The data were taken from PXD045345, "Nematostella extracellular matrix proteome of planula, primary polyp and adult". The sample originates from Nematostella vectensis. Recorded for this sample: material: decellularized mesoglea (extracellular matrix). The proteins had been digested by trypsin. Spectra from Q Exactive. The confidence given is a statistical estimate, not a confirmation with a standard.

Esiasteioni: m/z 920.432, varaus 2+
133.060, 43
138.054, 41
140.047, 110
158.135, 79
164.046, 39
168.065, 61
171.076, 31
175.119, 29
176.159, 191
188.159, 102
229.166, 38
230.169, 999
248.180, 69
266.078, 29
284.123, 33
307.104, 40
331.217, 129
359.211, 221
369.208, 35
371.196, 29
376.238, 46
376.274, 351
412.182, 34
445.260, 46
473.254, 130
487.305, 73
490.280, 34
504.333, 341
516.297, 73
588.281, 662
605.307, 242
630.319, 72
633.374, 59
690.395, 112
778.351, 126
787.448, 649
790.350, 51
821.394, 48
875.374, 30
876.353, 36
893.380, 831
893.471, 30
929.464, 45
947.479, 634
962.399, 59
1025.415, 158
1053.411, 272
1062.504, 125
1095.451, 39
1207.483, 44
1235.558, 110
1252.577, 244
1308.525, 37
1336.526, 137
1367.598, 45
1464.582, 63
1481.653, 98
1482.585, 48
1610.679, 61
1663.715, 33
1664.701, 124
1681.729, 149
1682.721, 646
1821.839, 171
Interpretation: (+229.16)-SNDW(+31.99)EC(+57.02)PGEQK(+229.16), 0.85; something unlisted, 0.15
Formula: C71[13C]8H120N18[15N]2O28S | Theoretical neutral mass: 1838.8511 Da | Bond coverage: 6 of 10 | Order not fixed by the main ion series: S1-E5
Peak labels:
- intact tag, 230.17
- int. PGE, 284.12
- y1, 376.27
- int. PGEQ, 412.18
- y2-NH3, 487.31
- y2, 504.33
- y3, 633.37
- y4, 690.40
- y5, 787.45
- b5-H2O, 875.37
- b5-NH3, 876.35
- b5, 893.38
- y6-H2O, 929.46
- y6, 947.48
- a6, 1025.42
- b6, 1053.41
- b8, 1207.48
- a9, 1308.53
- b9, 1336.53
- b10, 1464.58